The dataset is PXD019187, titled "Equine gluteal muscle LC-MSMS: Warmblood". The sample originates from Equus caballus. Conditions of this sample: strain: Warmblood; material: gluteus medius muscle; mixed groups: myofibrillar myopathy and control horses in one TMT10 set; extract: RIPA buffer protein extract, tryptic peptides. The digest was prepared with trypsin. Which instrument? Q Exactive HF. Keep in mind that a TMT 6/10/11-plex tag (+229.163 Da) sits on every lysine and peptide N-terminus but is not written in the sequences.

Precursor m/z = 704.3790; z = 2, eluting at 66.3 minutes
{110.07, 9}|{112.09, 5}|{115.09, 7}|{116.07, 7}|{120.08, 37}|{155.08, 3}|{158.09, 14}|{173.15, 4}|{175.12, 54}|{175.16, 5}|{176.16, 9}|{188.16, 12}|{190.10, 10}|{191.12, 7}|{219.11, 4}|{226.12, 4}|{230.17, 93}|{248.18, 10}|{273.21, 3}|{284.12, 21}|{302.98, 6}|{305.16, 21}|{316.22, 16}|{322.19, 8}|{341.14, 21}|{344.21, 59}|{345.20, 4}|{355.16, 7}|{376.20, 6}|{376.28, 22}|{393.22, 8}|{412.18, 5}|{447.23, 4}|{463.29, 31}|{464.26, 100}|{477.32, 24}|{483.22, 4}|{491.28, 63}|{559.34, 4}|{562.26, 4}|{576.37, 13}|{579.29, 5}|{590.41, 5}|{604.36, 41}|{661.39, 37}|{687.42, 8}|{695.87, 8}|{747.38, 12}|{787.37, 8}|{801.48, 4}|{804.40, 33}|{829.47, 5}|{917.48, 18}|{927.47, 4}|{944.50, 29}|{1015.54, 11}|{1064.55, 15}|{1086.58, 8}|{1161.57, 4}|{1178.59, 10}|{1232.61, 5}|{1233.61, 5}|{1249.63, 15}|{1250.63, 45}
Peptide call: NFIGPADAAFR
Confidence in the match: almost certain
Molecular formula: C62[13C]4H99N16[15N]O17
Monoisotopic mass: 1406.7509 Da
Precursor mass error: -5.3 ppm
Explained intensity: 78%
Residues whose order the peaks leave open: P5-A6
Assigned peaks: 112.09 [immonium R-NH3]; 120.08 [immonium F]; 155.08 [int GP]; 158.09 [y1-NH3]; 175.12 [y1]; 191.12 [int AF-CO]; 219.11 [int AF]; 226.12 [int GPA]; 230.17 [intact tag]; 284.12 [int PAD]; 305.16 [y2-NH3]; 316.22 [a1]; 322.19 [y2]; 341.14 [int GPAD]; 344.21 [b1]; 355.16 [int PADA]; 376.20 [y3-NH3]; 393.22 [y3]; 447.23 [y4-NH3]; 463.29 [a2]; 464.26 [y4]; 491.28 [b2]; 562.26 [y5-NH3]; 576.37 [a3]; 579.29 [y5]; 604.36 [b3]; 661.39 [b4]; 695.87 [parent-NH3 2+]; 747.38 [y7]; 787.37 [y8-NH3]; 801.48 [a6]; 804.40 [y8]; 829.47 [b6]; 917.48 [y9]; 927.47 [b7-NH3]; 944.50 [b7]; 1015.54 [b8]; 1064.55 [y10]; 1086.58 [b9]